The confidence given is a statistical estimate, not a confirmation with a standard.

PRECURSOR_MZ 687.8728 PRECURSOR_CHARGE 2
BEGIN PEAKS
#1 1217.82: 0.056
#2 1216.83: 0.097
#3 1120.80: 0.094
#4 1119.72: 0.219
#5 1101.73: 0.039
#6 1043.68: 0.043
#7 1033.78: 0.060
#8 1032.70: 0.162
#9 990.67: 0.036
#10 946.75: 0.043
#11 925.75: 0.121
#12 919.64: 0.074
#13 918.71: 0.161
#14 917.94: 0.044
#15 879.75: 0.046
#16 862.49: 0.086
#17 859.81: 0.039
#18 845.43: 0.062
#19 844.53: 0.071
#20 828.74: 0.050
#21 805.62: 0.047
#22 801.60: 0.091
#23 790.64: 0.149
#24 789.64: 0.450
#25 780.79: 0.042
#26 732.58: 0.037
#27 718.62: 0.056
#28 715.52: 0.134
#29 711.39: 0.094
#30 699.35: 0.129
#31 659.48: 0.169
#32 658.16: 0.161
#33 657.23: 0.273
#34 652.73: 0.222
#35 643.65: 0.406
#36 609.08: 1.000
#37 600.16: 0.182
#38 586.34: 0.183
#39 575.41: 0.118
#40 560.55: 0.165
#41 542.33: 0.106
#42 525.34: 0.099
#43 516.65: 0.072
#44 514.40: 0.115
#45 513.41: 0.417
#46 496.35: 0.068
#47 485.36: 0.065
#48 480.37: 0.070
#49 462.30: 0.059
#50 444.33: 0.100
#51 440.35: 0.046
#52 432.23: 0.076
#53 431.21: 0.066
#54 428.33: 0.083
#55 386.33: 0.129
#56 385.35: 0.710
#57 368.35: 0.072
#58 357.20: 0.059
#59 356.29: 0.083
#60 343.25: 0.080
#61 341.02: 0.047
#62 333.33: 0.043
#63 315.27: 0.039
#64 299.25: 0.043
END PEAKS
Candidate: [Carbamidomethyl]-TPSNELYKPLR (90%)
Modified residues: carbamidomethylation on the N-terminus; Calculated monoisotopic mass: 1373.7303 Da; Intensity explained: 59%; Protein match: Programmed cell death 6-interacting protein (PDCD6IP, Q8WUM4); Location: 479-489; Protein's organism: Homo sapiens; Neutral mass: 1373.731 Da
Ions assigned: a3 = 315.27; b3 = 343.25; y3-NH3 = 368.35; y3 = 385.35; y3 M+1 = 386.33; b4-NH3 = 440.35; y4 = 513.41; y4 M+1 = 514.40; y9^2+ = 560.55; b5 = 586.34; y10^2+ = 609.08; y5-NH3 = 659.48; b6 = 699.35; y6 = 789.64; y6 M+1 = 790.64; b7-H2O = 844.53; b7 = 862.49; y7 = 918.71; y7 M+1 = 919.64; b8 = 990.67; y8 = 1032.70; y8 M+1 = 1033.78; y9-H2O = 1101.73; y9 = 1119.72; y9 M+1 = 1120.80; y10 = 1216.83; y10 M+1 = 1217.82

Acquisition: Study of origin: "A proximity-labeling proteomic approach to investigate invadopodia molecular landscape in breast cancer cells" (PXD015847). The material is from Homo sapiens. Proteins were proteolysed with trypsin. Acquisition was done on LTQ Orbitrap Velos. Fragment m/z values are accurate only to about 0.5.